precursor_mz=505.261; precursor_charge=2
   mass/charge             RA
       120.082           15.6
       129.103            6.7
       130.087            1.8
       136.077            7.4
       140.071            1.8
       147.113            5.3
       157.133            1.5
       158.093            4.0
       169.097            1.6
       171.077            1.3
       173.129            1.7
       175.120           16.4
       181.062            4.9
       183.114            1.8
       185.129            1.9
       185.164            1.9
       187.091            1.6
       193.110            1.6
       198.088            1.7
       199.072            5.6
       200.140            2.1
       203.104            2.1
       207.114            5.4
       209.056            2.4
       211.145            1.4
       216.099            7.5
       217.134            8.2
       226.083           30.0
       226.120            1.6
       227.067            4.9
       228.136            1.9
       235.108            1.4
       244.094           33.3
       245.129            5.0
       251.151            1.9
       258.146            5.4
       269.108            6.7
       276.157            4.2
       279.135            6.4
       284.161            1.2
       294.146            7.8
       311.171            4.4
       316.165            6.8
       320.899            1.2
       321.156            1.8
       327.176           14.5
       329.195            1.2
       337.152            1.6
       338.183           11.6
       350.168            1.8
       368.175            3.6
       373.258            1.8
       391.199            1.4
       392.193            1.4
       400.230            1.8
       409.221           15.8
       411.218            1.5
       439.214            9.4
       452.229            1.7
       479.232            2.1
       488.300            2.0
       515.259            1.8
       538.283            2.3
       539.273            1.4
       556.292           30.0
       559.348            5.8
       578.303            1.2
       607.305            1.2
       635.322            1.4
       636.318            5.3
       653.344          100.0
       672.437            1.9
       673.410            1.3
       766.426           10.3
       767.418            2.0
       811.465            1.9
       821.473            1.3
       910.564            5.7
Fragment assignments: y5 653.34 | b2 244.09 | y4 556.29 | b2-H2O 226.08 | y1 175.12 | y3 409.22 | imm F 120.08 | y5 2+ 327.18 | y2 338.18 | y6 766.43 | internal PF-CO 217.13 | a2 216.10 | imm Y 136.08 | internal PFA 316.17 | internal AY-CO 207.11 | y5-NH3 636.32 | internal PF 245.13 | b2-NH3 227.07 | y1-NH3 158.09 | y4-H2O 538.28 | internal NL-CO 200.14 | internal PFAY 479.23 | internal NL 228.14 | y2-NH3 321.16 | y3-NH3 392.19 | internal LP 211.15 | internal AY 235.11
ID: ENLPFAYR (prob. 99%)
Mods: none
Formula: C47H68N12O13
Calculated monoisotopic mass: 1008.5029 Da
Share of listed intensity explained: 71%
Bond coverage: 6 of 7
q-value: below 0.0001
Observed mass: 1008.507 Da
Residues whose order the peaks leave open: E1-N2

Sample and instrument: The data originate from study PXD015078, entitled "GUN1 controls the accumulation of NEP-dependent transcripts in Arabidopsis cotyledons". The sample is from Arabidopsis thaliana. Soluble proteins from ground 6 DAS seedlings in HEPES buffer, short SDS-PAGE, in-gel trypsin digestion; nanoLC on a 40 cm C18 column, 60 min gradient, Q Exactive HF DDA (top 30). Sample details: strain: Col-0; genotype: wild type; material: seedlings (cotyledons); treatment: lincomycin; time: 6 days after sowing; extract: soluble protein fraction. Peptides were generated by digestion with trypsin.